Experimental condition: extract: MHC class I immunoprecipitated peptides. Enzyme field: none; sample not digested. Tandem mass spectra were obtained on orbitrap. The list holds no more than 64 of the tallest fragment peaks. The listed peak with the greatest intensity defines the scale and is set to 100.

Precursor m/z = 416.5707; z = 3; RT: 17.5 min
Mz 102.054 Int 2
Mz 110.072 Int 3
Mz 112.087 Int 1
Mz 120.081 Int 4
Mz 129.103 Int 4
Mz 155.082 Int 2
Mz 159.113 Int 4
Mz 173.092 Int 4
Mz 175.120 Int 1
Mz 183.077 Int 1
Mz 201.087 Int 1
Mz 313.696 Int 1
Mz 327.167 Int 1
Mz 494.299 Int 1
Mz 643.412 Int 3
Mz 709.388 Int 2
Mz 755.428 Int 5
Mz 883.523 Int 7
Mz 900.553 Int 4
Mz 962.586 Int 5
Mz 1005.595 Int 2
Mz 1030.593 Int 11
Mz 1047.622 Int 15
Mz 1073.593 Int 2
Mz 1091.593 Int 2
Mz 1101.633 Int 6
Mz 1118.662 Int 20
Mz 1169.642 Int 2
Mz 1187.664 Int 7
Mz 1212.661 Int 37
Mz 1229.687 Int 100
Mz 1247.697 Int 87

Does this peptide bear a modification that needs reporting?
No, nothing to report.

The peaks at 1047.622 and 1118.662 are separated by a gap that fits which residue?
Gap 71.040: alanine (A), residue mass 71.037.

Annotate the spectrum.
175.12 -> y1; 643.41 -> y5; 900.55 -> y7; 1047.62 -> y8; 1118.66 -> y9; 201.09 -> b2; 1073.59 -> b9; 313.70 -> y5-17(2+); 755.43 -> y6-17; 883.52 -> y7-17; 1030.59 -> y8-17; 1101.63 -> y9-17; 183.08 -> b2-18; 102.05 -> a1; 173.09 -> a2; 1247.70 -> precursor; 112.09 -> imm(R-17); 120.08 -> imm(F)

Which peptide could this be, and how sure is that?
EAFKERVRGR (0.99)

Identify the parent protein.
Hsp90 co-chaperone Cdc37 (CDC37, Q16543), residues 257 to 266.

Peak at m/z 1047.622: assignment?
The ion y8 accounts for m/z 1047.622: the last 8 residues (FKERVRGR), charge 1+.

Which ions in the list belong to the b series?
b2 and b9.

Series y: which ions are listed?
y1, y5, y7, y8 and y9.